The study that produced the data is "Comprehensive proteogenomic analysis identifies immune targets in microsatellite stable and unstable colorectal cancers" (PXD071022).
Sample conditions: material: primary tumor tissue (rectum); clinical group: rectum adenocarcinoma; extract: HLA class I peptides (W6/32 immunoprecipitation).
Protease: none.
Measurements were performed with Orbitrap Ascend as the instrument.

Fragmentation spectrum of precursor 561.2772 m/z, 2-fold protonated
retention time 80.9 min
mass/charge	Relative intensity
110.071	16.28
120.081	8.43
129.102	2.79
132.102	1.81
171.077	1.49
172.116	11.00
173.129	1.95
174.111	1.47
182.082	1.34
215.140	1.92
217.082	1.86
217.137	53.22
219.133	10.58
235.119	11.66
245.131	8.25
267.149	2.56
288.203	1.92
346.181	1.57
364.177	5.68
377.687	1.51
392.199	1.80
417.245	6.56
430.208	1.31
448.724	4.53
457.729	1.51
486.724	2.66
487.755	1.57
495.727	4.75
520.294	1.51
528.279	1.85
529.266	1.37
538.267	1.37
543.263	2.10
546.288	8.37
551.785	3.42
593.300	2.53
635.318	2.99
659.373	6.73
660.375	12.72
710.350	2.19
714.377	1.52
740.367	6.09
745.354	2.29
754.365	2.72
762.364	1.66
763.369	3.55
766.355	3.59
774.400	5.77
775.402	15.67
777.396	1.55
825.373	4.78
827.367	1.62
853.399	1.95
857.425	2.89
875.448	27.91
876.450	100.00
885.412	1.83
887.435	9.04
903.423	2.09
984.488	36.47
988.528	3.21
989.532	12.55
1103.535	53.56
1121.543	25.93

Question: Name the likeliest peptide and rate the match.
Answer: HPFFKDMSL
Estimated confidence: 0.99

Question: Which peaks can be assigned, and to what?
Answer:
mz,ion
110.07,imm H
120.08,imm F
132.10,y1+
219.13,y2+
235.12,b2+
364.18,b3-H2O+
377.69,b6-H2O++
392.20,PFF internal
486.72,b8-H2O++
495.73,b8++
520.29,PFFK internal
538.27,FFKD internal
593.30,y5+
635.32,PFFKD internal
740.37,y6+
754.37,b6-H2O+
885.41,b7-H2O+
887.44,y7+
903.42,b7+
984.49,y8+
1121.54,precursor+

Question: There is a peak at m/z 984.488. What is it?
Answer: The identity of the m/z 984.488 peak is y8+: the last 8 residues (PFFKDMSL), charge 1+.

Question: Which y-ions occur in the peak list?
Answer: y1, y2, y5, y6, y7 and y8.